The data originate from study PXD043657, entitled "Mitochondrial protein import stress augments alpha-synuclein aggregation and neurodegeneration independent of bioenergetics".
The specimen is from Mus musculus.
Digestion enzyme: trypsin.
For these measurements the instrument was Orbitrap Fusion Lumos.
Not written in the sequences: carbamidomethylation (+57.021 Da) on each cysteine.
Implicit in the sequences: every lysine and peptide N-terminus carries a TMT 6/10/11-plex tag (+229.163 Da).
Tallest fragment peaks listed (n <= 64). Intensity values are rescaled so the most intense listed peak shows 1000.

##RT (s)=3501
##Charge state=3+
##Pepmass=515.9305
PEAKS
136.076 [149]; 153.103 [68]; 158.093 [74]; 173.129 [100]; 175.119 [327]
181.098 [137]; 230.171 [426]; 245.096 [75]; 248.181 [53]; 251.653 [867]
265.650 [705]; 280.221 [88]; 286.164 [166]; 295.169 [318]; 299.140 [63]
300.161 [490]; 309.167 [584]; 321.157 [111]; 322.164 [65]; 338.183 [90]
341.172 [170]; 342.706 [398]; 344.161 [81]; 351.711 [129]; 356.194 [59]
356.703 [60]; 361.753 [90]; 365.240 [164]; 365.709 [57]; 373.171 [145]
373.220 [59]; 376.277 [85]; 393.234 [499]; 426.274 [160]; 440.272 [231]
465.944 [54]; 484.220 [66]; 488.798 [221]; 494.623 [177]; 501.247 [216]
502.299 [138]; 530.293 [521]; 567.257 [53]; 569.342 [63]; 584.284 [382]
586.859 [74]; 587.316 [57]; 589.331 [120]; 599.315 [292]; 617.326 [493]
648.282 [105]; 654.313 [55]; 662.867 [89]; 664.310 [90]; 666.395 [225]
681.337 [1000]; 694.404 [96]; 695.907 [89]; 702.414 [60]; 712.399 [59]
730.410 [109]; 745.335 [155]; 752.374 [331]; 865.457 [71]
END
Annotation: [(175.119, "y1"), (338.183, "y2"), (501.247, "y3"), (648.282, "y4"), (745.335, "y5"), (373.171, "y5(2+)"), (393.234, "b1"), (530.293, "b2"), (265.650, "b2(2+)"), (617.326, "b3"), (309.167, "b3(2+)"), (730.410, "b4"), (365.709, "b4(2+)"), (158.093, "y1-17"), (321.157, "y2-17"), (484.220, "y3-17"), (584.284, "y4-64"), (681.337, "y5-64"), (341.172, "y5-64(2+)"), (752.374, "y6-64"), (865.457, "y7-64"), (599.315, "b3-18"), (300.161, "b3-18(2+)"), (712.399, "b4-18"), (356.703, "b4-18(2+)"), (365.240, "a1"), (502.299, "a2"), (589.331, "a3"), (702.414, "a4"), (245.096, "int(PM[+15.9949])"), (136.076, "immonium Y"), (230.171, "tag ion")]
Putative peptide: YHSLAPM[+15.9949]YYR - 99%
Modified residues: oxidation on M7
Elemental formula: C69[13C]4H105N16[15N]O18S
Theoretical neutral mass: 1544.7649 Da
Share of listed intensity explained: 64%
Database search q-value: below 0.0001
Residues the ladder does not order: none